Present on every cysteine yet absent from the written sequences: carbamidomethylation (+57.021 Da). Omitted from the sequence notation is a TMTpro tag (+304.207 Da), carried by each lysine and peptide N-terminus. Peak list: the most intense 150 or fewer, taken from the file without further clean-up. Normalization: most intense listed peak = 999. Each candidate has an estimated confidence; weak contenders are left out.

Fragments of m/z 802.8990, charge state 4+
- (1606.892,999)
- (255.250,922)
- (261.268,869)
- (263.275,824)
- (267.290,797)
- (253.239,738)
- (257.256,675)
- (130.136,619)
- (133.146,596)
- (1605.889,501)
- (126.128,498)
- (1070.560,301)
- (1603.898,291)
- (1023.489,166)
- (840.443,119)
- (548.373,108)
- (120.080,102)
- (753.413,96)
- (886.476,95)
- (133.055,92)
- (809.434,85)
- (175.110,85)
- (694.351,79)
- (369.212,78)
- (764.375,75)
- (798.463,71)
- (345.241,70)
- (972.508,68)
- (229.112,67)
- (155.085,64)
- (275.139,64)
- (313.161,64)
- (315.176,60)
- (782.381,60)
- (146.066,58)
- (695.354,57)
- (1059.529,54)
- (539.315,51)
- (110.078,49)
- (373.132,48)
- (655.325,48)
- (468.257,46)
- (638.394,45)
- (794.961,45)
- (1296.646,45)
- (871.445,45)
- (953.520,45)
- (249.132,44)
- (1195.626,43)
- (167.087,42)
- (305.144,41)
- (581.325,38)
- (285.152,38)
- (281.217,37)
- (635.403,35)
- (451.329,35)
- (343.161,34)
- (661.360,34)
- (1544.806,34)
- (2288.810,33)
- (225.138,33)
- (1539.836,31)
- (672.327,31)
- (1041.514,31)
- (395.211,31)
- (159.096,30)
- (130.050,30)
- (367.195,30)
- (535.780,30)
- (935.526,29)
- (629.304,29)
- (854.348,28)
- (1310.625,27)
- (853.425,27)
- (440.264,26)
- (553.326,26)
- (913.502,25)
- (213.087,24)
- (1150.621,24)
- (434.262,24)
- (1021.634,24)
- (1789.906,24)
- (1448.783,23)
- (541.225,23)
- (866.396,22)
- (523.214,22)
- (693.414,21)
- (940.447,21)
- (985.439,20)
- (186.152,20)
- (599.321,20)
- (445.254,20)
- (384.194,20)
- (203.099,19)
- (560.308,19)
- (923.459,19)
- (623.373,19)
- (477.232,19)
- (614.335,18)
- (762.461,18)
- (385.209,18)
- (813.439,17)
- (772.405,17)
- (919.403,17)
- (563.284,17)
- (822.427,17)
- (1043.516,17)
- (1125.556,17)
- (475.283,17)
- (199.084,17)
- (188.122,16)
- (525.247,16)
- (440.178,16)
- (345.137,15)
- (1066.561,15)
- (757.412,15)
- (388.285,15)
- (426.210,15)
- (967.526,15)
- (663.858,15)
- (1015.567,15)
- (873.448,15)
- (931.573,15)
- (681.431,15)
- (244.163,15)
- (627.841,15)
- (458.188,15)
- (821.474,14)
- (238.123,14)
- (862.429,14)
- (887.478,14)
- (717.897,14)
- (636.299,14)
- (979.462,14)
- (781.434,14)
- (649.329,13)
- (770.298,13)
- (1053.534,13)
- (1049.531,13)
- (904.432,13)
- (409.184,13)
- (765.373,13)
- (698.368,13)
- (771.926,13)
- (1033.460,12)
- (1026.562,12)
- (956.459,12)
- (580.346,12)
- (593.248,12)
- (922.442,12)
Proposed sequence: STSDSASTLPDTPGTSDTLPSPQTNTLGR (prob. 90%)
Modifications: only the fixed ones; Formula: C126[13C]7H219N35[15N]2O54; Calculated mass: 3207.5704 Da; Intensity explained: 21%; Bonds covered: 11 of 28; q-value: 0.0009; Precursor neutral mass: 3207.567 Da; Order not fixed by the main ion series: S1-S5, L9-P10, D11-T12, P13-L19, P20-S21, N25-R29
Ion assignments: 130.136: reporter ion, 133.146: reporter ion, 126.128: reporter ion, 1070.560: y10+, 1023.489: b8-H2O+, 886.476: y8+, 764.375: b5-H2O+, 782.381: b5+, 871.445: y17++, 661.360: y6+, 1041.514: b8+, 395.211: y7++, 535.780: y10++, 853.425: b6+, 940.447: b7+, 560.308: y5+, 772.405: y7-NH3+, 475.283: b2-H2O+, 862.429: y17-H2O++, 887.478: y8+ M+1, 979.462: y19++, 1053.534: y10-NH3+, 765.373: b5-H2O+ M+1, 956.459: y9-NH3+, 922.442: b7-H2O+

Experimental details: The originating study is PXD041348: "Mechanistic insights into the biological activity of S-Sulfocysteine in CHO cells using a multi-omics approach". The origin of the sample is Cricetulus griseus. Experimental condition: run type: fraction series; strain: CHO-K1 GS; material: cells; extract: tryptic peptides, high pH reversed-phase fraction; fraction: fraction 2. Digestion enzyme: trypsin. Spectra were acquired on timsTOF Pro.